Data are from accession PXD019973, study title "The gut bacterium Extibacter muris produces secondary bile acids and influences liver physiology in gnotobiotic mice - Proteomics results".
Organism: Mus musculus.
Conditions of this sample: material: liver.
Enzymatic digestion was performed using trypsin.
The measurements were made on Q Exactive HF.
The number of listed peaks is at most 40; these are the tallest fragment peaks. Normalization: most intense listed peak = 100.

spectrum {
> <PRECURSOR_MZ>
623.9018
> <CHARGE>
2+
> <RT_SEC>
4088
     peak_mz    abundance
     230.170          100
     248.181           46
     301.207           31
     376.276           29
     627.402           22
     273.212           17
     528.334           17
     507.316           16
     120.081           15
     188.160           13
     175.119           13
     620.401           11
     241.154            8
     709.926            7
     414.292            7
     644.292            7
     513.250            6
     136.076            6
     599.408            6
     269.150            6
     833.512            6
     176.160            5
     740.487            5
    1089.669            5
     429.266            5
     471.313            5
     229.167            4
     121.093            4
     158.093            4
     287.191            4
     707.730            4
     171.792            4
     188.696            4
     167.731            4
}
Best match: (+229.16)-ALGGVIMK(+229.16)
Certainty: confident, 99%
Not ruled out: -
Mods: a TMT 6/10/11-plex tag on the N-terminus and a TMT 6/10/11-plex tag on K8
Elemental formula: C51[13C]8H105N11[15N]2O13S
Monoisotopic mass: 1245.7885 Da
Precursor error: +0.5 ppm
Matched intensity: 61%
Bond coverage: 7 of 7
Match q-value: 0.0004
Organism: Mus musculus
Neutral mass: 1245.789 Da
Fragment assignments:
230.170  whole tag
273.212  a1
301.207  b1
376.276  y1
414.292  b2
471.313  b3
507.316  y2
528.334  b4
599.408  a5
620.401  y3
627.402  b5
740.487  b6
833.512  y6